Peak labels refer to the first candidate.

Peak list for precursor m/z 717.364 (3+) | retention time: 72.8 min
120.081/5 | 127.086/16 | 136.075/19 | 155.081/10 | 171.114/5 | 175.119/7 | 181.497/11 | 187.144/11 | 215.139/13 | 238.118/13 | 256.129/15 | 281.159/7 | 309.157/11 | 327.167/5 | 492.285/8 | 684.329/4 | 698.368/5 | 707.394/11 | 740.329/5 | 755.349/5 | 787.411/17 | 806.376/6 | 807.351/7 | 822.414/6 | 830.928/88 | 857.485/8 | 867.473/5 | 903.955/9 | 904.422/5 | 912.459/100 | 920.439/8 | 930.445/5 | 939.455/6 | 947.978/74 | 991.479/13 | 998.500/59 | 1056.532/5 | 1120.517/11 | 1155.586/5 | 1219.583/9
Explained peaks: 175.119 is y1 +R, 857.485 is y7, 707.394 is y12++, 787.411 is y13++ +C[+57.0215], 830.928 is y14++ +S, 912.459 is y15++ +Y, 947.978 is y16++ +A, 998.500 is y17++ +T, 155.081 is b2 +GP, 256.129 is b3 +T, 327.167 is b4 +A, 822.414 is y14-NH3++, 939.455 is y16-NH3++, 238.118 is b3-H2O, 309.157 is b4-H2O, 127.086 is a2, 136.075 is Y immonium
Candidate: GPTAYSC[+57.0215]TALRDNVNEILR
P(correct): 90%
PTMs: carbamidomethylation on C7 | Formula: C90H148N28O31S | Calculated mass: 2149.0586 Da | Explained intensity: 74% | Cleavages seen: 8 of 18 | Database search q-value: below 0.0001 | Source protein: Microtubule associated protein SPM2 (SPM2, S8GR18) | Protein's organism: Toxoplasma gondii | Residues whose order the peaks leave open: G1-P2, T8-D12, N13-L18
Likely also present: TLVEALDTM[+15.9949]EAPK, charge 2, m/z 717.36; its peaks: 215.139 is b2, 807.351 is y7, 920.439 is y8, 991.479 is y9, 1120.517 is y10, 1219.583 is y11

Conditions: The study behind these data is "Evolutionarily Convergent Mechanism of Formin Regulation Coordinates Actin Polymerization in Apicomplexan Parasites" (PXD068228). The sample is from Toxoplasma gondii ME49. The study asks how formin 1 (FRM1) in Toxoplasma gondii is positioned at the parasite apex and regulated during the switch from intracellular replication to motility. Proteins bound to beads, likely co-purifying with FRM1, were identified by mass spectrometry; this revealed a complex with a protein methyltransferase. The peptides come from proteins digested with trypsin. The spectra were recorded on Orbitrap Eclipse.